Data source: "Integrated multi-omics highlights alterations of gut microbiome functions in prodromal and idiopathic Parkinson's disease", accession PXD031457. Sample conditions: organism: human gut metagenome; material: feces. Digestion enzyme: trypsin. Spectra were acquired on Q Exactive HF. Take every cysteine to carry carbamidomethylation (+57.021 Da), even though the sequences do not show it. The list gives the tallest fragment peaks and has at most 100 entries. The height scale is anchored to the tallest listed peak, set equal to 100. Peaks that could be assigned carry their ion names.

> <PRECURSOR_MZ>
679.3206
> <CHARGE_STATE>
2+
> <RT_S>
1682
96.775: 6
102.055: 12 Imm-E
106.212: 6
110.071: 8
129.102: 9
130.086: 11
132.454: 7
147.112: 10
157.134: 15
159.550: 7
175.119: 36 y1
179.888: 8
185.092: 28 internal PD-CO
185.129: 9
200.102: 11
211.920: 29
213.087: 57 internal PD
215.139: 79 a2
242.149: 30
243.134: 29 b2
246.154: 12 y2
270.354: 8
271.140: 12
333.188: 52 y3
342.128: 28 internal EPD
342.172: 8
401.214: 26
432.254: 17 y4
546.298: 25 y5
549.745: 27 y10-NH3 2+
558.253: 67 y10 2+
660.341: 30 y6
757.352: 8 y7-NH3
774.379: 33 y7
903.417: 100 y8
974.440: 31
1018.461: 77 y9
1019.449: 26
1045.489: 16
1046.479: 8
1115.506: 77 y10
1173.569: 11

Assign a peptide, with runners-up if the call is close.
{"LEPDENNNVSAR": "99%"}

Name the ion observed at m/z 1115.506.
The m/z 1115.506 peak is y10, meaning the last 10 residues (PDENNNVSAR), charge 1+.

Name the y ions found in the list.
y1, y2, y3, y4, y5, y6, y7, y8, y9 and y10.

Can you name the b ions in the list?
b2.